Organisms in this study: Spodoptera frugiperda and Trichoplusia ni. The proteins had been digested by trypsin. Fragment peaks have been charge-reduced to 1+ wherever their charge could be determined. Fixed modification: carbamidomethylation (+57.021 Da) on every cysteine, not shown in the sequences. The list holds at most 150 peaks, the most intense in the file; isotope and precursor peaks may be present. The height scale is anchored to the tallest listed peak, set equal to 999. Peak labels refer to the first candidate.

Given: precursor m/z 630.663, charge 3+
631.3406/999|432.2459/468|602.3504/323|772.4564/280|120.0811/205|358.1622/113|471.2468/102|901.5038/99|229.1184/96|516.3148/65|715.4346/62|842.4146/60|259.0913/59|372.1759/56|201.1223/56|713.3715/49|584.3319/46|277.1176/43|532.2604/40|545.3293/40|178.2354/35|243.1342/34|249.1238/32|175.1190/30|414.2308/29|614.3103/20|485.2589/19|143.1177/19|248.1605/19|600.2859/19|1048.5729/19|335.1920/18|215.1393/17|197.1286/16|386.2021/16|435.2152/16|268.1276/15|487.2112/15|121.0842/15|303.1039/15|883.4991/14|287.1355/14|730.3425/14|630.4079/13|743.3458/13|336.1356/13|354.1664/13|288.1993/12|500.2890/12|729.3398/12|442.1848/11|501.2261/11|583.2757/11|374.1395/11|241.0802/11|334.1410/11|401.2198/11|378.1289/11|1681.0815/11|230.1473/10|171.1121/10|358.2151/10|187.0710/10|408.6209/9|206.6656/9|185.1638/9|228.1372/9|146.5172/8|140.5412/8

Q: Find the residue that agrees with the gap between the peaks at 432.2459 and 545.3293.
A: Taking the difference yields 113.0834, in agreement with leucine or isoleucine (L/I), residue mass 113.0841.

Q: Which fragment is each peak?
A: 248.1605 -> y2, 335.1920 -> y3, 432.2459 -> y4, 545.3293 -> y5, 602.3504 -> y6, 715.4346 -> y7, 772.4564 -> y8, 901.5038 -> y9, 1048.5729 -> y10, 229.1184 -> b2, 358.1622 -> b3, 471.2468 -> b4, 584.3319 -> b5, 713.3715 -> b6, 842.4146 -> b7, 230.1473 -> y2-H2O, 414.2308 -> y4-H2O, 201.1223 -> a2, 143.1177 -> internal GL-CO, 171.1121 -> internal GL, 187.0710 -> internal EG, 215.1393 -> internal EI-CO, 241.0802 -> internal EE-H2O, 243.1342 -> internal EI, 249.1238 -> internal EF-CO, 259.0913 -> internal EE, 277.1176 -> internal EF, 334.1410 -> internal FEG, 354.1664 -> internal EEI-H2O, 372.1759 -> internal EEI, 485.2589 -> internal EEII, 120.0811 -> imm. F, 121.0842 -> imm. F isotope

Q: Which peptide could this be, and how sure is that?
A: VEEIIEEFEGLGLPSTK (prob. 99%)

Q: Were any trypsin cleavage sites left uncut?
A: None.